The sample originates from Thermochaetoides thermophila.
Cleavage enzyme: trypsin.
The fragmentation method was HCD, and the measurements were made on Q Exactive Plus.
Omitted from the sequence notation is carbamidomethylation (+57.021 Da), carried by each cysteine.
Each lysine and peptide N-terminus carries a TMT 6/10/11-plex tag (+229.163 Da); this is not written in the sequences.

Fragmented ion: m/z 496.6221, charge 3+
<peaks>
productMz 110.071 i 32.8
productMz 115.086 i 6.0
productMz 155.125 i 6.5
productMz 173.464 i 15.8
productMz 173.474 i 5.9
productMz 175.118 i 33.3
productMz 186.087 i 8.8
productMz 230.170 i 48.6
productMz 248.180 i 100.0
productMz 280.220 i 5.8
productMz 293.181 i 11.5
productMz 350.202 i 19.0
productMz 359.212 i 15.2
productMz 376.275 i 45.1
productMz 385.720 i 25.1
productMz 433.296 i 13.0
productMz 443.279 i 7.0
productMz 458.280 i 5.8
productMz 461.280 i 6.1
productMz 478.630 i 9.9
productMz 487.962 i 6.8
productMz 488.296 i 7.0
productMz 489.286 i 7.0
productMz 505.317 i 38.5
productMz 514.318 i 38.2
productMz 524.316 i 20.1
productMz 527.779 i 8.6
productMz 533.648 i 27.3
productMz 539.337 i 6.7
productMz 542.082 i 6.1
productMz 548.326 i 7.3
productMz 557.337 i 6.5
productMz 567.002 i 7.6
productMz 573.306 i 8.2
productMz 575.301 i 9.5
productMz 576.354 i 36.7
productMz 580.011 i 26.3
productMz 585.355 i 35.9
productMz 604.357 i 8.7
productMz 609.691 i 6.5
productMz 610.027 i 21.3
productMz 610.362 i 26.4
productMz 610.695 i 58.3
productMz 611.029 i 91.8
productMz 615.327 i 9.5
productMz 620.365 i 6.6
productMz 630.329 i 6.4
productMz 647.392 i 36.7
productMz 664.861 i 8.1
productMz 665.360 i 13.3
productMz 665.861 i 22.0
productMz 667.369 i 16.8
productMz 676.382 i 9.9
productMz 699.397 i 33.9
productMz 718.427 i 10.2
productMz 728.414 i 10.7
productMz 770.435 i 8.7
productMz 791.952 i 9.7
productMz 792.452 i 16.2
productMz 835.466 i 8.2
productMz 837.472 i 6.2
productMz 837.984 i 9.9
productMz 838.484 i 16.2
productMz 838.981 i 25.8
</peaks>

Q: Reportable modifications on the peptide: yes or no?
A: Nope.

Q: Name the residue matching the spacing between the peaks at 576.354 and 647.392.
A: The residue matching the gap of 71.038 is alanine (A), residue mass 71.037.

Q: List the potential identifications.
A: AAAAANAAAAEK
How sure: secure
Competing matches: nothing close

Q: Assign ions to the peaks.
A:
230.170 cleaved tag
376.275 y1
443.279 b3
488.296 y2-NH3
505.317 y2
514.318 b4
576.354 y3
585.355 b5
647.392 y4
699.397 b6
718.427 y5
770.435 b7